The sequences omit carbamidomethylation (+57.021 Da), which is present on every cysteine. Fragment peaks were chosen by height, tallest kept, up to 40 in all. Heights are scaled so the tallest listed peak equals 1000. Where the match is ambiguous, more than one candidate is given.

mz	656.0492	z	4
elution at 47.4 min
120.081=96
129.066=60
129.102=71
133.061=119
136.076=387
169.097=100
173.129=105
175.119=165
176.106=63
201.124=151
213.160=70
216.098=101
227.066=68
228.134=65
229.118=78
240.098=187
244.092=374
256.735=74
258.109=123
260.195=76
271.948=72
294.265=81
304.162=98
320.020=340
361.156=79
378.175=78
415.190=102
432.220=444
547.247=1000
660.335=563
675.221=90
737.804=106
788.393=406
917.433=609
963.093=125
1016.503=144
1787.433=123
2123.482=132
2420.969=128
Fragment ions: y1 at 175.119; y2 at 304.162; y3 at 432.220; y4 at 547.247; y5 at 660.335; y6 at 788.393; y7 at 917.433; y8 at 1016.503; y3-NH3 at 415.190; internal SL-CO at 173.129; internal SL at 201.124; internal LV at 213.160; internal QS at 216.098; internal VE at 229.118; internal EQ-H2O at 240.098; internal DQ at 244.092; internal EQ at 258.109; immonium Y at 136.076
Rank 1: VDQSHSEDNTYQSLVEQLDQER with an M+1 precursor
Match confidence: fairly high
Chemical formula: C107H166N32O45; Calculated monoisotopic mass: 2619.1685 Da; Matched intensity: 70%; Source protein: Leucine-rich repeat and coiled-coil domain-containing protein 1 (LRRCC1, Q9C099); Taxon: Homo sapiens; Measured neutral mass: 2620.168 Da (M+1 peak); Order taken from the database: V1-L14

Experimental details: The sample analysed here came from Homo sapiens. Proteins were subjected to digestion with trypsin. Fragmentation used: HCD.